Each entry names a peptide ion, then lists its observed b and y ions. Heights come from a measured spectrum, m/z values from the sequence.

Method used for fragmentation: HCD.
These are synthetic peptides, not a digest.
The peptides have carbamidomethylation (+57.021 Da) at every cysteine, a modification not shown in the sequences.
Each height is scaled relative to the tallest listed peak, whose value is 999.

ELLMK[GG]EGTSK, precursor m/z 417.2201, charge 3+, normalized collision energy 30
- 894.435; 210 y7
- 763.394; 380 y6
- 521.257; 999 y5
- 504.263; 220 y8++
- 447.721; 450 y7++
- 392.214; 889 y4
- 382.201; 380 y6++
- 356.218; 50 b3
- 335.193; 180 y3
- 243.134; 210 b2
- 234.145; 430 y2
- 147.113; 330 y1

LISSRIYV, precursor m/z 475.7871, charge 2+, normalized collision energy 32
- 837.483; 130 y7
- 833.488; 20 b7
- 724.399; 999 y6
- 670.425; 20 b6
- 637.367; 40 y5
- 557.341; 40 b5
- 281.150; 20 y2
- 227.175; 60 b2
- 118.086; 20 y1

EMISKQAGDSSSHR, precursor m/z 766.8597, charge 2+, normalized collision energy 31
- 1272.629; 68 y12
- 1159.545; 409 y11
- 1072.513; 182 y10
- 960.445; 57 b9
- 944.418; 999 y9
- 816.359; 772 y8
- 788.397; 79 b7
- 745.322; 522 y7
- 717.360; 204 b6
- 702.338; 148 y13++
- 688.301; 68 y6
- 636.818; 420 y12++
- 580.276; 397 y11++
- 573.274; 454 y5
- 536.760; 272 y10++
- 461.206; 68 b4
- 374.174; 79 b3
- 312.178; 34 y2
- 261.090; 443 b2
- 175.119; 284 y1

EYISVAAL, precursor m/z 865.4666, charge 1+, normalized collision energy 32
- 592.298; 50 b5
- 493.229; 150 b4
- 406.197; 200 b3
- 293.113; 999 b2
- 274.176; 70 y3
- 203.139; 110 y2
- 132.102; 40 y1

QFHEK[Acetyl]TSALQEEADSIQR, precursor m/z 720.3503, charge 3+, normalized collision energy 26
- 1212.601; 160 b10
- 1188.585; 70 y10
- 1084.542; 619 b9
- 1075.501; 390 y9
- 971.458; 749 b8
- 947.443; 999 y8
- 900.421; 70 b7
- 818.400; 699 y7
- 813.389; 70 b6
- 712.341; 80 b5
- 689.358; 689 y6
- 671.325; 230 b11++
- 618.321; 490 y5
- 606.804; 200 b10++
- 542.775; 170 b9++
- 538.254; 70 y9++
- 503.294; 330 y4
- 486.233; 290 b8++
- 450.714; 90 b7++
- 303.178; 100 y2
- 175.119; 150 y1

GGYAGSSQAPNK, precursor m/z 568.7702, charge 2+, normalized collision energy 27
- 859.427; 420 y9
- 788.390; 999 y8
- 779.332; 70 b9
- 731.368; 210 y7
- 708.295; 20 b8
- 644.336; 170 y6
- 557.304; 60 y5
- 511.749; 100 y10++
- 493.204; 30 b6
- 430.217; 40 y9++
- 429.246; 130 y4
- 406.172; 50 b5
- 358.208; 360 y3
- 349.151; 220 b4
- 278.114; 609 b3
- 261.156; 30 y2
- 147.113; 20 y1

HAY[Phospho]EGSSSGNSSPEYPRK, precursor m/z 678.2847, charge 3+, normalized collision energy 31
- 1134.554; 30 y10
- 1077.532; 60 y9
- 1070.358; 90 b10
- 963.489; 140 y8
- 956.315; 110 b9
- 948.394; 30 y17++
- 899.293; 80 b8
- 876.457; 230 y7
- 812.261; 90 b7
- 789.425; 999 y6
- 725.229; 110 b6
- 692.373; 130 y5
- 638.197; 70 b5
- 611.297; 20 y11++
- 581.176; 60 b4
- 579.198; 190 b11++
- 567.781; 70 y10++
- 563.330; 160 y4
- 535.682; 20 b10++
- 482.248; 60 y8++
- 438.732; 130 y7++
- 400.267; 180 y3
- 395.216; 549 y6++
- 363.118; 20 b6++
- 209.103; 100 b2
- 147.113; 30 y1

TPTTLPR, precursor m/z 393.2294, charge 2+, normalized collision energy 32
- 684.404; 150 y6
- 587.351; 999 y5
- 486.303; 629 y4
- 385.256; 170 y3
- 342.706; 340 y6++
- 300.155; 30 b3
- 272.172; 330 y2
- 199.108; 220 b2
- 175.119; 100 y1

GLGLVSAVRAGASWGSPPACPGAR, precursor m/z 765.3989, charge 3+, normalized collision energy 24
- 1469.786; 150 b16
- 1139.653; 100 b13
- 1062.542; 150 y22++
- 977.489; 450 y20++
- 969.457; 300 y10
- 947.983; 50 b20++
- 927.955; 699 y19++
- 912.436; 100 y9
- 884.439; 100 y18++
- 848.920; 100 y17++
- 825.404; 549 y8
- 799.386; 100 y16++
- 735.397; 100 b16++
- 728.351; 300 y7
- 440.287; 150 b5
- 413.205; 999 y8++
- 400.230; 100 y4
- 341.218; 150 b4
- 228.134; 200 b3
- 171.113; 50 b2

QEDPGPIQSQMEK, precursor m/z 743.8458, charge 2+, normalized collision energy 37
- 1229.583; 51 y11
- 1211.536; 31 b11
- 1114.556; 999 y10
- 1017.503; 525 y9
- 960.482; 639 y8
- 863.429; 144 y7
- 750.345; 608 y6
- 622.286; 679 y5
- 557.782; 381 y10++
- 535.254; 155 y4
- 480.745; 216 y8++
- 407.196; 299 y3
- 373.135; 227 b3
- 276.155; 216 y2
- 258.108; 206 b2
- 147.113; 319 y1

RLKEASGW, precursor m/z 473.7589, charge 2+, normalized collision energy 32
- 742.421; 929 b7
- 685.399; 420 b6
- 598.367; 420 b5
- 527.330; 330 b4
- 398.287; 170 b3
- 371.714; 150 b7++
- 349.151; 140 y3
- 343.203; 100 b6++
- 299.687; 120 b5++
- 270.192; 90 b2
- 262.119; 829 y2
- 205.097; 999 y1

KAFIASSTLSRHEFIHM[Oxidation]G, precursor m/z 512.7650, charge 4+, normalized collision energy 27
- 851.422; 100 y15++
- 844.960; 50 b15++
- 806.441; 112 b8
- 794.880; 325 y14++
- 788.418; 112 b14++
- 759.362; 637 y13++
- 749.329; 50 y6
- 715.846; 637 y12++
- 705.393; 125 b7
- 672.330; 787 y11++
- 650.362; 100 b12++
- 640.653; 212 y17+++
- 621.806; 999 y10++
- 620.286; 75 y5
- 618.361; 212 b6
- 616.974; 162 y16+++
- 609.328; 137 b16+++
- 581.833; 37 b11++
- 567.951; 75 y15+++
- 565.264; 812 y9++
- 563.642; 25 b15+++
- 531.329; 524 b5
- 530.256; 112 y14+++
- 521.748; 50 y8++
- 506.577; 450 y13+++
- 477.566; 312 y12+++
- 476.925; 75 b13+++
- 473.218; 87 y4
- 460.292; 575 b4
- 448.556; 275 y11+++
- 443.697; 25 y7++
- 433.910; 37 b12+++
- 414.873; 150 y10+++
- 360.134; 187 y3
- 347.208; 87 b3
- 309.684; 62 b6++
- 296.134; 25 y7+++
- 266.168; 112 b5++
- 223.075; 250 y2
- 200.139; 62 b2